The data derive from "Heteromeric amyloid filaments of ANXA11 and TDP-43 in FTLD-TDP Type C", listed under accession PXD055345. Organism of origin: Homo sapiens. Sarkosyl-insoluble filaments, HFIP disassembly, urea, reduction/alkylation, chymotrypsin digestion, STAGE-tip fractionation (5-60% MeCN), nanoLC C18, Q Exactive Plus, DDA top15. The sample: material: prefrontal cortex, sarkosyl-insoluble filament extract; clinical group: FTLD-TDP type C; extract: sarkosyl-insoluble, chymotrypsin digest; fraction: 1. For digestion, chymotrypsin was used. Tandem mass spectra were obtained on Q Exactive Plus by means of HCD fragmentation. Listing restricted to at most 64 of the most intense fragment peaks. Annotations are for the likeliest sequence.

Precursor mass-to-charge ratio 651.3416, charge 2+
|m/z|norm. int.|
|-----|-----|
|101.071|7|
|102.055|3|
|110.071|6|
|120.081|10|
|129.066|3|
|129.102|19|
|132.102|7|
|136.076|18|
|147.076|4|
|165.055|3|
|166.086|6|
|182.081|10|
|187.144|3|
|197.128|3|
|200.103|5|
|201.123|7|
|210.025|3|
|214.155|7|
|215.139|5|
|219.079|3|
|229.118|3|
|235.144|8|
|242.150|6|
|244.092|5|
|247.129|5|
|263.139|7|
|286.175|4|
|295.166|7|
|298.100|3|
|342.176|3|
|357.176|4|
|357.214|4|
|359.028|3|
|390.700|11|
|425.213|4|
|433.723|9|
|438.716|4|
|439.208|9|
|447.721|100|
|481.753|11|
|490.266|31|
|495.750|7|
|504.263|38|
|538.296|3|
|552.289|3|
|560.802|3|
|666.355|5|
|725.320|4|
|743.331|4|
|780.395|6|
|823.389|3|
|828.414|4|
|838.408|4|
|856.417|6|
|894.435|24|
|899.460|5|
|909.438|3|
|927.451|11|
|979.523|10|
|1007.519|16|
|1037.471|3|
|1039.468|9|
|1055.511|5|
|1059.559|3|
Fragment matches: 110.071: H immonium; 136.076: Y immonium; 182.081: y(1); 295.166: y(2); 298.100: b(2); 342.176: internal-INN; 390.700: b(6)^2; 438.716: b(7)-H2O^2; 439.208: b(7)-NH3^2; 447.721: b(7)^2; 495.750: b(8)-NH3^2; 504.263: b(8)^2; 552.289: b(9)-NH3^2; 560.802: b(9)^2; 666.355: b(5); 780.395: b(6); 894.435: b(7); 979.523: a(8); 1007.519: b(8)
Proposed peptides:
  C[Carbamidomethyl]HRVINNLLY - confident
Chemical formula: C57H92N18O15S | Theoretical neutral mass: 1300.6710 Da | Share of listed intensity explained: 51% | Bond coverage: 6 of 9 | Neutral mass: 1300.669 Da | Stretches of unproven order: C1-H2, R3-I5
Further peaks fit a co-eluting peptide: EVERDNLAQDL, 2+, precursor 651.32. Ions: 132.102: y(1); 229.118: b(2); 247.129: y(2); 743.331: b(6); 856.417: b(7); 927.451: b(8); 1055.511: b(9)